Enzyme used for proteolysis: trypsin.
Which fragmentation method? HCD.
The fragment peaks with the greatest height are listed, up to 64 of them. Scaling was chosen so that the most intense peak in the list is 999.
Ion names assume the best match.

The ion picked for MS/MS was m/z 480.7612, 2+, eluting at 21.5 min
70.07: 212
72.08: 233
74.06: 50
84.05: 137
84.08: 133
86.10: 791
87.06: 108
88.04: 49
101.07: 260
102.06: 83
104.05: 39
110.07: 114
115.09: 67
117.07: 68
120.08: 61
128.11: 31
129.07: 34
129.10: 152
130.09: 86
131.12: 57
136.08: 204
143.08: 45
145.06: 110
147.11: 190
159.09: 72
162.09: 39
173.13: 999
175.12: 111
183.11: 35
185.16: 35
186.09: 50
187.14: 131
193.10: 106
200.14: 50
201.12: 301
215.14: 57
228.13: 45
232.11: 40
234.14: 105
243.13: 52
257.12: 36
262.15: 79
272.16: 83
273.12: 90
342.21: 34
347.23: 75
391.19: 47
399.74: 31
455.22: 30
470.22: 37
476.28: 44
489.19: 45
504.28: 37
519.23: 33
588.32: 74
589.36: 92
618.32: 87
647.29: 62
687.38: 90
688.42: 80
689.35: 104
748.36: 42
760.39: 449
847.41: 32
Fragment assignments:
- y1+ +R, 175.12
- y2+ +S, 262.15
- y3+ +E, 391.19
- y4+ +L, 504.28
- y5+ +N, 618.32
- y6+ +A, 689.35
- y7+ +A, 760.39
- b2+ +SI, 201.12
- b3+ +A, 272.16
- b2-H2O+, 183.11
- a2+, 173.13
- internal AA-CO, 115.09
- internal AA, 143.08
- internal AN, 186.09
- internal NL-CO, 200.14
- internal LE-CO, 215.14
- internal NL, 228.13
- internal LE, 243.13
- internal AAN, 257.12
- imm. E-H2O, 84.05
- imm. L/I, 86.10
- imm. N, 87.06
- imm. E, 102.06
Likeliest peptide: SIAANLESR
Assignment confidence: almost certain
Modified residues: none
Formula: C39H69N13O15
Precursor mass error: +4.4 ppm
Share of listed intensity explained: 52%
Cleavages seen: 7 of 8
Neutral mass: 959.508 Da
Residues the ladder does not order: S1-I2
Probable co-eluting peptide: SGQVLEISK, charge 2, m/z 480.77; its peaks: b2+ 145.06, y1+ 147.11, y2+ 234.14, b3+ 273.12, y3+ 347.23, y4+ 476.28, y5+ 589.36, y6+ 688.42